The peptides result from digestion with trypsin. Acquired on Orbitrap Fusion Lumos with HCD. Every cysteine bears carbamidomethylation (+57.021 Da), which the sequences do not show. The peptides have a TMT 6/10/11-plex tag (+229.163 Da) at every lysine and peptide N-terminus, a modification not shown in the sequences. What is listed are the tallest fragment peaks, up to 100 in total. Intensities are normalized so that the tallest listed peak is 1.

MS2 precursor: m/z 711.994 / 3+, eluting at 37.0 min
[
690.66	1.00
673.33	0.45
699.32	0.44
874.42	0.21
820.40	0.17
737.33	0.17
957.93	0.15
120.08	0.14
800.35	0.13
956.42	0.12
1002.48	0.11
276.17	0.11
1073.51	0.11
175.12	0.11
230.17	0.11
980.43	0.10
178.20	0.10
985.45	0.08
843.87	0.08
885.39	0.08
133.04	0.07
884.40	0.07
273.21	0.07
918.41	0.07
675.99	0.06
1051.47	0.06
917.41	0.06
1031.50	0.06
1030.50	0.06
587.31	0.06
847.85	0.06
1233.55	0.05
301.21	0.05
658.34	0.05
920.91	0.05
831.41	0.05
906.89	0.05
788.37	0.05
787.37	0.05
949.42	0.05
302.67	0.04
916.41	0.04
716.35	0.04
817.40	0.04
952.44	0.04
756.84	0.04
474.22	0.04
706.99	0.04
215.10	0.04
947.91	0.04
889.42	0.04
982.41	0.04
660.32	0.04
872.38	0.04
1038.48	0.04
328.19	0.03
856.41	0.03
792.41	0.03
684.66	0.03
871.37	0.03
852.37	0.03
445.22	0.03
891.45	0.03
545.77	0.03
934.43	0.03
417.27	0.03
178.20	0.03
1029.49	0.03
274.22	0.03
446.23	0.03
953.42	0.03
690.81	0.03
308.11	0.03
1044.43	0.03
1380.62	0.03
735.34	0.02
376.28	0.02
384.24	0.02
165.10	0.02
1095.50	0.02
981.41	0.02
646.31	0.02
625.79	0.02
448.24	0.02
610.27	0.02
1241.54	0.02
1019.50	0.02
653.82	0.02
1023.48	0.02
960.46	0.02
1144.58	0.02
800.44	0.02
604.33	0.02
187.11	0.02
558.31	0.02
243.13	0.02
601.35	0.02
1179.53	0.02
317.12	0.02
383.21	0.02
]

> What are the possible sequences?
AM[Oxidation]SSDFCAQGTEICRR
ID confidence: 99%
Not ruled out: none close

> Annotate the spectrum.
175.12: y(1) +R
604.33: y(4) +ICR
302.67: y(4)^2
891.45: y(7) +GTE
446.23: y(7)^2
1019.50: y(8) +Q
545.77: y(9)^2 +A
625.79: y(10)^2 +C
699.32: y(11)^2 +F
756.84: y(12)^2 +D
800.35: y(13)^2 +S
843.87: y(14)^2 +S
301.21: b(1) +A
448.24: b(2) +M[Oxidation]
737.33: b(5) +SSD
884.40: b(6) +F
1044.43: b(7) +C
980.43: b(15)^2
474.22: y(3)-NH3
587.31: y(4)-NH3
716.35: y(5)-NH3
817.40: y(6)-NH3
874.42: y(7)-NH3
1002.48: y(8)-NH3
1073.51: y(9)-NH3
1233.55: y(10)-NH3
1380.62: y(11)-NH3
690.81: y(11)-NH3^2
384.24: b(2)-CH4SO
558.31: b(4)-CH4SO
673.33: b(5)-CH4SO
820.40: b(6)-CH4SO
1051.47: b(8)-CH4SO
1179.53: b(9)-CH4SO
273.21: a(1)
856.41: a(6)
690.66: prec-CH4SO^3
120.08: imm. F
133.04: imm. C(cam)
230.17: cleaved tag

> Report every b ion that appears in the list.
b1, b2, b5, b6, b7 and b15.

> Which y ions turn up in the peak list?
y1, y4, y7, y8, y9, y10, y11, y12, y13 and y14.

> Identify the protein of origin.
Peroxisomal acyl-coenzyme A oxidase 2 (Acox2, Q9QXD1), residues 395 to 410.